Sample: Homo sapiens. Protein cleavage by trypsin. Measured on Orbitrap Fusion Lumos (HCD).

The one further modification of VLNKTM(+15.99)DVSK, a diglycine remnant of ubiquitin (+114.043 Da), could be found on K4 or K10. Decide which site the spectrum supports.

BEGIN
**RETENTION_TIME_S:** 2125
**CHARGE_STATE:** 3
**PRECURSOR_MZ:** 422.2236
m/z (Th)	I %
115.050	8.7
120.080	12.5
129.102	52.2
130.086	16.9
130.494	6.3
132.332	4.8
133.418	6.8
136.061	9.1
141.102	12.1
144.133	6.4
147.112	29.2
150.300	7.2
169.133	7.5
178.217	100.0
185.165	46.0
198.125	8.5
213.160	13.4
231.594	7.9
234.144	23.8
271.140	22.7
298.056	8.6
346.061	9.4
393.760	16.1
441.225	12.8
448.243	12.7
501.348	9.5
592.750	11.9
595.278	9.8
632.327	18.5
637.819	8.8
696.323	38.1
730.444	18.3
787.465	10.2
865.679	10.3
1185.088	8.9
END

The signal assigned to y1 at 147.112, y2 at 234.144 and y6 at 696.323 is compatible with K4 and not with K10. It is on K4, making the peptide VLNK(+114.04)TM(+15.99)DVSK.

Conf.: 99%
Peak assignments:
y1-H2O	129.102
y1-NH3	130.086
y1	147.112
a2	185.165
b2	213.160
y2	234.144
y4	448.243
y5	595.278
y6-CH4SO	632.327
y6	696.323